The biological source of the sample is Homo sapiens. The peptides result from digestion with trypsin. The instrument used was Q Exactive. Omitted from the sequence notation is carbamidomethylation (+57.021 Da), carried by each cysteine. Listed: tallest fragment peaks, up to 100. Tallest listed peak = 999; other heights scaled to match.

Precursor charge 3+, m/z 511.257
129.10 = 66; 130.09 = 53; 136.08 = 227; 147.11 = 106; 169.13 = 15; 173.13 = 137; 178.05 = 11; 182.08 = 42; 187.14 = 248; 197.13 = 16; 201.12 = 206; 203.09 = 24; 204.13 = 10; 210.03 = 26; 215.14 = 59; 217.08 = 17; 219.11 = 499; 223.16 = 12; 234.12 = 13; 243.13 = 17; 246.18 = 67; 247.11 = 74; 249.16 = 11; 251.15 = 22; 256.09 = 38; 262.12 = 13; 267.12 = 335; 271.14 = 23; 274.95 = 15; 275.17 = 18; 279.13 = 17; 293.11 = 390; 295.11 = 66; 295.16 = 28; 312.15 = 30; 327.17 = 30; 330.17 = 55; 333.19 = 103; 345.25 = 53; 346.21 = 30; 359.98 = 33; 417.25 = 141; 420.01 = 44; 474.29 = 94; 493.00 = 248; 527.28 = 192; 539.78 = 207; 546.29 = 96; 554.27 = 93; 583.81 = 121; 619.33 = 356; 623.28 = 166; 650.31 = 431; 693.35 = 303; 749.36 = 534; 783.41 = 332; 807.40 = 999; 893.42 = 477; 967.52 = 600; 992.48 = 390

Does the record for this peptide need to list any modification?
No, none to report.

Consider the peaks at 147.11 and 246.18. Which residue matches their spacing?
The spacing of 99.07 matches valine (V), whose residue mass is 99.07.

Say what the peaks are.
{"147.11": "y1 +K", "246.18": "y2 +V", "345.25": "y3 +V", "173.13": "y3²⁺", "474.29": "y4 +E", "967.52": "y8", "583.81": "y10²⁺ +AQ", "619.33": "y11²⁺ +A", "295.11": "b2 +YM", "129.10": "y1-H2O", "130.09": "y1-NH3", "539.78": "y9-NH3²⁺", "267.12": "a2", "271.14": "internal AAQ", "136.08": "Y immonium"}

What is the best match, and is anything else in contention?
YMAAQENHLEVVK
P(correct): 99%
Other candidates: -

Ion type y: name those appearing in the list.
y1, y2, y3, y4, y8, y10 and y11.